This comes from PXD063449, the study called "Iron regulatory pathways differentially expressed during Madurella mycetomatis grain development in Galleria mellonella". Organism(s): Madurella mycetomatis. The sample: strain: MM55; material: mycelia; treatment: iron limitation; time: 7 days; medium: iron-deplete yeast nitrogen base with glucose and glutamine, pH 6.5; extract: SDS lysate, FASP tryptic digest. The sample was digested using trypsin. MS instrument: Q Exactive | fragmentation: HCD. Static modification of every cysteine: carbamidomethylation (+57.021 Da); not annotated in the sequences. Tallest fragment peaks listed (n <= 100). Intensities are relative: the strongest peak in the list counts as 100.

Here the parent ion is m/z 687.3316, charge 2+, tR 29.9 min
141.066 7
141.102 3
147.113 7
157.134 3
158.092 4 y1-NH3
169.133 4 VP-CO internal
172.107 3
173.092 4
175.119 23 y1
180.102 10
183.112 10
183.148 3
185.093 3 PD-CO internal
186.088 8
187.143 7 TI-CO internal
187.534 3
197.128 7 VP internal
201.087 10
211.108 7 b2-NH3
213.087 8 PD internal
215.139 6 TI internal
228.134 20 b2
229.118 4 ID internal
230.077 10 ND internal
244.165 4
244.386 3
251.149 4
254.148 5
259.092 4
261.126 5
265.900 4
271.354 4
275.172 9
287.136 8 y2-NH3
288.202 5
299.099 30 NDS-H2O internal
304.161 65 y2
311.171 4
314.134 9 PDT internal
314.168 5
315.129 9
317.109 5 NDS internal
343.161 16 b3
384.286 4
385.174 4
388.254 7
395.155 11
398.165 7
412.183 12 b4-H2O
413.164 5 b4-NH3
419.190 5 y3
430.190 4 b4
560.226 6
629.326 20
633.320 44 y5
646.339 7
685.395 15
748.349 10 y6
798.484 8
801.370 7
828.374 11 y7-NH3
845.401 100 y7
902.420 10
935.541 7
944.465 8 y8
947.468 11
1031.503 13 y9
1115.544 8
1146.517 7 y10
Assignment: INDSVPDTIDER
Assignment confidence: firm
Bonds covered: 9 of 11
From protein: Fimbrin (MMYC01_207740, A0A175VW66)
Observed mass: 1372.649 Da
Peptide ends: one end was not made by the enzyme
Order taken from the database: I1-N2, T8-I9